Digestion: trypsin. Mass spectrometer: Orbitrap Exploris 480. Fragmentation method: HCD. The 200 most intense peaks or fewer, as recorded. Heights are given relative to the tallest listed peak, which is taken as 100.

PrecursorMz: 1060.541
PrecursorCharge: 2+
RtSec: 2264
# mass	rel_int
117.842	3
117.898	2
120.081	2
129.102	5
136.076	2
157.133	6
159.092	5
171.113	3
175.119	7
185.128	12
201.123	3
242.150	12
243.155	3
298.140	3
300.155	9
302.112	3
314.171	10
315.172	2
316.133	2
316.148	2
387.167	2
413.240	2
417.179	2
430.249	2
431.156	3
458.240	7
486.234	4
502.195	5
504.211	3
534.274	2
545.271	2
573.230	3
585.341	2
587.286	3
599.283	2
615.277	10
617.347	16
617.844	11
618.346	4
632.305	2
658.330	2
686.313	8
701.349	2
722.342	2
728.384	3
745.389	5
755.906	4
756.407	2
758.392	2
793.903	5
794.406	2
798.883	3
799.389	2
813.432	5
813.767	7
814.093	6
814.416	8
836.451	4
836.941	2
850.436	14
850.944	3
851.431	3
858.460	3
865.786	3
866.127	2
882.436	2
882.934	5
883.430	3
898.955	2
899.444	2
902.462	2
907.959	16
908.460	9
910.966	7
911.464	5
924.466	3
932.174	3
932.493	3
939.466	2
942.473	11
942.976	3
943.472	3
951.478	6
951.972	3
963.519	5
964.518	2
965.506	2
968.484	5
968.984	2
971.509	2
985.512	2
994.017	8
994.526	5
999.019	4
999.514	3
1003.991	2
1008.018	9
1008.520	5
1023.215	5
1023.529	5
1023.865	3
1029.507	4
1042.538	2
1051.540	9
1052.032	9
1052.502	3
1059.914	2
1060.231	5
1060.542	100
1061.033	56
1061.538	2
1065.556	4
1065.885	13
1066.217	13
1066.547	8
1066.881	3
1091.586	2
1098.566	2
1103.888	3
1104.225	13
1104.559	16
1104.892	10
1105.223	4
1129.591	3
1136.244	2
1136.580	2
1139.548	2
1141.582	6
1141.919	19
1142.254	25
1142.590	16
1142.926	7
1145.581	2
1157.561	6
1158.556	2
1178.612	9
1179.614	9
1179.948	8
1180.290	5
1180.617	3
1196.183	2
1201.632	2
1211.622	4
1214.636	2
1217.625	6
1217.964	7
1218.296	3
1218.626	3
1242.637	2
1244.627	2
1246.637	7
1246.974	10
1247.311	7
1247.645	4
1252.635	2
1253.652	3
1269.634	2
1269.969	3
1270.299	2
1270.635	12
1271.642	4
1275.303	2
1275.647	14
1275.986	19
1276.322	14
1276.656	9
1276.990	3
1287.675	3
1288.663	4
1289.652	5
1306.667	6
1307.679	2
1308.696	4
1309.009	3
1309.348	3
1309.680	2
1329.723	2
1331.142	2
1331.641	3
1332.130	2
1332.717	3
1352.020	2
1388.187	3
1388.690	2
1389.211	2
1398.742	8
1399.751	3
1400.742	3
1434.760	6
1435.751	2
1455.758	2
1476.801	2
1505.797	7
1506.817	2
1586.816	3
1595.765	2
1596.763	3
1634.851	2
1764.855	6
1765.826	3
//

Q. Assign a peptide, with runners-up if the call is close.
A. LADWEAKQSQLKGMLDSLS
Assignment confidence: very high, 99%

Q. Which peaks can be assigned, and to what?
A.
- 157.133: a(2)
- 159.092: W immonium
- 185.128: b(2)
- 201.123: y(2)-H2O
- 300.155: b(3)
- 387.167: int WEA
- 417.179: int GMLD
- 430.249: int LKGM
- 431.156: int DWE
- 458.240: a(4)
- 486.234: b(4)
- 502.195: int ADWE
- 534.274: y(5)
- 587.286: a(5)
- 615.277: b(5)
- 686.313: b(6)
- 722.342: y(7)
- 728.384: b(13)++
- 793.903: b(14)++
- 794.406: b(14)++ isotope
- 814.416: b(7)
- 850.436: y(8)
- 898.955: b(16)-H2O++
- 899.444: b(16)-NH3++
- 902.462: y(16)-NH3++
- 907.959: b(16)++
- 908.460: b(16)++ isotope
- 910.966: y(16)++
- 911.464: y(16)++ isotope
- 924.466: b(8)-H2O
- 942.473: b(8)
- 943.472: b(8) isotope
- 951.478: b(17)++
- 951.972: b(17)++ isotope
- 963.519: y(9)
- 964.518: y(9) isotope
- 968.484: y(17)++
- 968.984: y(17)++ isotope
- 999.019: b(18)-H2O++
- 999.514: b(18)-H2O++ isotope
- 1003.991: y(18)++
- 1008.018: b(18)++
- 1008.520: b(18)++ isotope
- 1029.507: b(9)
- 1051.540: precursor-H2O++
- 1060.542: precursor++
- 1091.586: y(10)
- 1139.548: b(10)-H2O
- 1157.561: b(10)
- 1158.556: b(10) isotope
- 1178.612: y(11)
- 1179.614: y(11) isotope
- 1180.617: y(11) 2nd isotope
- 1252.635: b(11)-H2O
- 1270.635: b(11)
- 1271.642: b(11) isotope
- 1288.663: y(12)-H2O
- 1289.652: y(12)-NH3
- 1306.667: y(12)
- 1307.679: y(12) isotope
- 1398.742: b(12)
- 1399.751: b(12) isotope
- 1400.742: b(12) 2nd isotope
- 1434.760: y(13)
- 1435.751: y(13) isotope
- 1455.758: b(13)
- 1505.797: y(14)
- 1586.816: b(14)
- 1634.851: y(15)

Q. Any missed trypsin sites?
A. Missed after K7 and K12; count 2.

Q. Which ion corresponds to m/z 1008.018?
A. The annotation at m/z 1008.018 is b(18)++, which stands for the first 18 residues (LADWEAKQSQLKGMLDSL), charge 2+.

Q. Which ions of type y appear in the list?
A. y5, y7, y8, y9, y10, y11, y12, y13, y14, y15, y16, y17 and y18.

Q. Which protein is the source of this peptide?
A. Valine--tRNA ligase (valS, B2UMS7), residues 872 to 890.